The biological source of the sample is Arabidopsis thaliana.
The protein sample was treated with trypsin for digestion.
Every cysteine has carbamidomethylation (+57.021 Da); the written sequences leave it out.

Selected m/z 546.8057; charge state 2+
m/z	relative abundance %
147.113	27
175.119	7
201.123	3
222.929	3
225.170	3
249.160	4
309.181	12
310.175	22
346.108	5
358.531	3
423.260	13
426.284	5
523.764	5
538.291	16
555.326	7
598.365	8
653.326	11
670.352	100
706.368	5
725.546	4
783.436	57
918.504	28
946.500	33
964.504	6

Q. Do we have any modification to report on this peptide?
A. No, nothing to report.

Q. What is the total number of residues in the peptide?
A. Residue count: 9.

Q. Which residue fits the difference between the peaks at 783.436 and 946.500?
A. Gap 163.064: tyrosine (Y), residue mass 163.063.

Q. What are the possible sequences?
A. RIGVEDLYK (prob. 0.99)

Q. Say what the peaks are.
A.
y1: 147.113
y2: 310.175
y3: 423.260
y4: 538.291
b4: 426.284
b5: 555.326
b6: 670.352
b7: 783.436
b8: 946.500
b6-NH3: 653.326
a8: 918.504